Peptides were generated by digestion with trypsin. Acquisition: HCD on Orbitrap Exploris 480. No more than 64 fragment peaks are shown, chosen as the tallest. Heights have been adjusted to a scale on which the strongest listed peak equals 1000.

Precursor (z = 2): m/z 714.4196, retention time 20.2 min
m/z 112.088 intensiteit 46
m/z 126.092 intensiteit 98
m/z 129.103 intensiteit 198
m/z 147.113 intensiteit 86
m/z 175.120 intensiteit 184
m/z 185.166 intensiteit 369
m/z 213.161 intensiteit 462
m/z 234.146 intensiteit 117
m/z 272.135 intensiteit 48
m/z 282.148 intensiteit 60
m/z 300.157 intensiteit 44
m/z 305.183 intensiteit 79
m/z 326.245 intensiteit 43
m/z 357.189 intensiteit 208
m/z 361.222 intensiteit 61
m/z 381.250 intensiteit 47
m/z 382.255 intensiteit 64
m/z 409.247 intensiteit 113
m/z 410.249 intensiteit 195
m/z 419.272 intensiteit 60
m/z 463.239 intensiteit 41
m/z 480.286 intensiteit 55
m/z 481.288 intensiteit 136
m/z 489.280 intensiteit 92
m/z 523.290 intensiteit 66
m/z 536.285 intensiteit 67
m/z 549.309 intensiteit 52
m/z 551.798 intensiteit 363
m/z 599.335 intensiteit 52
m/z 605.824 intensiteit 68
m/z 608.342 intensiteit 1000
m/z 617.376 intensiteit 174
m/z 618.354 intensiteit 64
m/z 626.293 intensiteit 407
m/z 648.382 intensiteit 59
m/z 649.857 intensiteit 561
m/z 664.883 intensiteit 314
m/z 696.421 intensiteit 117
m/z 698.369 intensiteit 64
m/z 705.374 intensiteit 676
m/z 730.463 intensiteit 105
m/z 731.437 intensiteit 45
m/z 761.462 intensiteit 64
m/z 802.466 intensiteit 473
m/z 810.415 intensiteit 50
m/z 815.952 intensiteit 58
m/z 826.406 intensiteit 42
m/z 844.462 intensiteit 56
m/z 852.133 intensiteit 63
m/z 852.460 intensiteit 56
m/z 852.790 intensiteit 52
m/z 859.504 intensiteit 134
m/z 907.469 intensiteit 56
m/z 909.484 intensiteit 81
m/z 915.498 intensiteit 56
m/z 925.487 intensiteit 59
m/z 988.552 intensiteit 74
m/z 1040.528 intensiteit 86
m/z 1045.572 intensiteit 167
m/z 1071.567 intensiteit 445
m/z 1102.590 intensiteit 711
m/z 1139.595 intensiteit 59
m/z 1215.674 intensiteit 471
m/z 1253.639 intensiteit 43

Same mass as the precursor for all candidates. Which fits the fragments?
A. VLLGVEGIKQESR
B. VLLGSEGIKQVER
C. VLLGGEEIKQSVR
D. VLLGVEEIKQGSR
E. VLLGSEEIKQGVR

C

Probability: 0.99
Peak labels: 175.120 y1, 361.222 y3, 489.280 y4, 617.376 y5, 730.463 y6, 859.504 y7, 988.552 y8, 1045.572 y9, 523.290 y9^2, 1102.590 y10, 551.798 y10^2, 1215.674 y11, 608.342 y11^2, 664.883 y12^2, 213.161 b2, 326.245 b3, 698.369 b7, 599.335 y11-18^2, 618.354 b12-18^2, 185.166 a2, 112.088 imm. R-17
Probable co-eluting peptide: EARPGDAIVMVGGR, charge 2, m/z 714.38; its peaks: 357.189 b3, 626.293 b6, 802.466 y8, 810.415 b8, 909.484 b9, 1040.528 b10, 1071.567 y11, 1139.595 b11, 1253.639 b13